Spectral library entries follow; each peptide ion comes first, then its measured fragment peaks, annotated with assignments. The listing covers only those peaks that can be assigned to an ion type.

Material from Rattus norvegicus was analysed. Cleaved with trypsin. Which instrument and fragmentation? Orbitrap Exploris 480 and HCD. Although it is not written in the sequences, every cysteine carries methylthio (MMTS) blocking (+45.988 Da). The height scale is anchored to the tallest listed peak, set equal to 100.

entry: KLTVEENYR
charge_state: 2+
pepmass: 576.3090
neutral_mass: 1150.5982
MZ: [910.4261,1023.5095,710.3097,809.3771,242.1866,581.2683,136.0757,175.1189,892.4128,224.1760,452.2214,197.1293,225.1593,343.2342,214.1923,1005.4990,414.3091,215.1388,442.2994]
height: [100,46,23,22,13,9,7,6,6,5,4,4,3,3,2,2,2,2,2]
annotation: ["y7","y8","y5","y6","b2","y4","Y immonium","y1","y7-18","b2-18","y3","int(LT-18)","b2-17","b3","a2","y8-18","a4","int(LT)","b4"]
Posterior probability: 0.99

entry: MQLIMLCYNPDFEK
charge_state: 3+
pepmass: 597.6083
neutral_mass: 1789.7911
MZ: [136.0758,635.3029,749.3477,373.1905,617.3115,912.4110,260.1065,486.2739,318.1554,423.2236,1061.4059,147.1126,730.4018,285.0730,278.1134,120.0811,213.0878,538.2535,360.1562,227.1758,358.2162,129.1024,276.1568,217.1372,199.1801,245.1311,469.2482,355.2350,242.1498,458.2827,313.0675,243.0808,879.3981,600.2918,589.3186,130.0862,427.1113,1174.5023,212.1038,507.2115,258.1446]
height: [100,84,28,25,22,20,19,18,18,16,14,11,10,10,10,9,8,8,8,7,6,6,6,6,6,6,5,5,5,4,4,4,4,4,3,3,3,3,3,3,3]
annotation: ["Y immonium","y5","y6","b3","b5","y7","b2","b4","y5^2","y3","y8","y1","b6","int(CY-28)","int(YN)","F immonium","int(PD)","y4","int(PDF)","int(LI)","int(LIM)","y1-18","y2","int(IM-28)","int(LI-28)","int(IM)","b4-17","int(QLI)","int(QL)","a4","int(CY)","b2-17","b7","b5-17","a5","y1-17","int(CYN)","y9","int(NP)","int(IMLC)","y2-18"]
Posterior probability: 0.99

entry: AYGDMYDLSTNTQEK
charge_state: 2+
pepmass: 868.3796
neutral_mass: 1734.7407
MZ: [1035.4952,1198.5587,807.3834,207.1127,920.4682,1501.6471,136.0757,235.1076,407.1558,720.3517,1329.6007,538.1957,336.1191,505.2624,619.3043,292.1294,1444.6273,304.0961,816.2878,404.2166,1018.4752,147.1125,276.1546,701.2627,510.2006,467.1591,1181.5338,1017.4866,387.1883,673.2653,790.3580,1180.5469,929.3759,1484.6228,267.1158,789.3752,258.1443,1483.6387,520.1860,386.2050,389.1462,129.1023,295.1103,130.0861,247.0755]
height: [100,91,88,86,51,48,46,41,36,33,30,21,21,16,15,12,11,10,9,8,7,7,7,7,7,7,6,6,5,5,5,4,4,4,4,4,4,4,4,4,4,3,3,3,3]
annotation: ["y9","y10","y7","a2","y8","y13","Y immonium","b2","b4","y6","y11","b5","int(YGD)","y4","y5","b3","y12","int(GDM)","b7","y3","y9-17","y1","y2","b6","a5","int(YGDM)","y10-17","y9-18","y3-17","a6","y7-17","y10-18","b8","y13-17","int(MY-28)","y7-18","y2-18","y13-18","b5-18","y3-18","b4-18","y1-18","int(MY)","y1-17","int(DM)"]
Posterior probability: 0.99